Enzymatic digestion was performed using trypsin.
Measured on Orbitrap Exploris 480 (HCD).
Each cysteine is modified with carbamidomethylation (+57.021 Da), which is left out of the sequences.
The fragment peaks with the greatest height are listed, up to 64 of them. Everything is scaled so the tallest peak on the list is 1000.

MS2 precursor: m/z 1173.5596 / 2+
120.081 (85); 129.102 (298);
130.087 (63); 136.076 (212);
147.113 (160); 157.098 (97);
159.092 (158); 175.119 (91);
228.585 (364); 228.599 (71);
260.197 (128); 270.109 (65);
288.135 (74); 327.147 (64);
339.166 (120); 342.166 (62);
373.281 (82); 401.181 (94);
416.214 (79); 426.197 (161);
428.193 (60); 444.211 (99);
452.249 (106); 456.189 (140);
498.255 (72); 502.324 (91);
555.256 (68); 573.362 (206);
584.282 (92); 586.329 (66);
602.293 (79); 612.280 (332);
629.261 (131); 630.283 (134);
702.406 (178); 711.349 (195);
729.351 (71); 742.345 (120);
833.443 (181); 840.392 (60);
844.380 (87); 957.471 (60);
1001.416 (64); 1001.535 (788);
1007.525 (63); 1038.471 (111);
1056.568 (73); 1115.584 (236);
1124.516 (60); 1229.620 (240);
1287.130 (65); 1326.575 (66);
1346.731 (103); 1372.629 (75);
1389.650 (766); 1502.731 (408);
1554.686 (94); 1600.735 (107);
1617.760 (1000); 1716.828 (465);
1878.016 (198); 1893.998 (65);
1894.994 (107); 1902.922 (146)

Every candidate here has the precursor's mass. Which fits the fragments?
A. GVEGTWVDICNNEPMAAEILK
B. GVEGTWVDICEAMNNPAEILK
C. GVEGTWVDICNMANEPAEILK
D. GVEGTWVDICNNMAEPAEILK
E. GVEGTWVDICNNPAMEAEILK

It is E, GVEGTWVDICNNPAMEAEILK. b and y ion matches: 19 for A, 17 for B, 18 for C, 19 for D and 21 for E.

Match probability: 0.99
Ion assignments: 147.113 is y1, 260.197 is y2, 373.281 is y3, 502.324 is y4, 573.362 is y5, 702.406 is y6, 833.443 is y7, 1001.535 is y9, 1115.584 is y10, 1229.620 is y11, 1389.650 is y12, 1502.731 is y13, 1617.760 is y14, 1716.828 is y15, 1902.922 is y16, 157.098 is b2, 444.211 is b5, 630.283 is b6, 729.351 is b7, 844.380 is b8, 957.471 is b9, 130.087 is y1-NH3, 1372.629 is y12-NH3, 1600.735 is y14-NH3, 426.197 is b5-H2O, 612.280 is b6-H2O, 711.349 is b7-H2O, 129.102 is a2, 416.214 is a5, 602.293 is a6, 288.135 is int TW, 401.181 is int WVD, 629.261 is int PAMEAE, 159.092 is Imm-W